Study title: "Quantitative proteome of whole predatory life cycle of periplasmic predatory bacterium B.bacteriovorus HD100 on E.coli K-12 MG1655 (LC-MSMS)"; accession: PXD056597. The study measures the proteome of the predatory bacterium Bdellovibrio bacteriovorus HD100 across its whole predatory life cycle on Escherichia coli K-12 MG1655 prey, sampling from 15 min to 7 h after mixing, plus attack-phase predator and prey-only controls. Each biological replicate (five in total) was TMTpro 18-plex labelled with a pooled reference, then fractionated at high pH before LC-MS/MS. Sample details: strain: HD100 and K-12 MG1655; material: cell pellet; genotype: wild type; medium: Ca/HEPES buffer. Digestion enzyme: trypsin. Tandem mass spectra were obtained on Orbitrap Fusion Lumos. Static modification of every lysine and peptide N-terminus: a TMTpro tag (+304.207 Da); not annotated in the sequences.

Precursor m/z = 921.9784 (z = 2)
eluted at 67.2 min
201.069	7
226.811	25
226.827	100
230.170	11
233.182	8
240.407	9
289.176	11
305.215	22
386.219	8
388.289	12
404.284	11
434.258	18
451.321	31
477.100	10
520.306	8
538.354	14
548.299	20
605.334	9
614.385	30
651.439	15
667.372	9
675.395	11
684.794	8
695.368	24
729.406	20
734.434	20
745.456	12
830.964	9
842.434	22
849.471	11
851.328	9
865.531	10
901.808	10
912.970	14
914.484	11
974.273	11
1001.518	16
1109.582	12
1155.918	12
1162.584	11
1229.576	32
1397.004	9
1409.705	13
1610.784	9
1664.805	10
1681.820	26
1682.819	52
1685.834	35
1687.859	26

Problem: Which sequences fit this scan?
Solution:
  ENFFSGQDYK - 99%

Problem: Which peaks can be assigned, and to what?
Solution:
  1229.576 b8
  451.321 y1
  614.385 y2
  695.368 b3
  842.434 b4
  305.215 cleaved tag
  548.299 b2
  729.406 y3
  434.258 b1
  1001.518 y6
  912.970 p-H2O++
  1409.705 y9
  914.484 y5
  667.372 a3
  520.306 a2

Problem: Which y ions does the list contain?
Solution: y1, y2, y3, y5, y6 and y9.

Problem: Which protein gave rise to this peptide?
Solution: TIGR04552 family protein (Bd1843, Q6MM05), residues 289 to 298.

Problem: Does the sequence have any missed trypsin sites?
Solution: None.

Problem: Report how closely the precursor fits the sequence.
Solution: The mass error is -1.2 ppm, as the calculated m/z is 921.9795.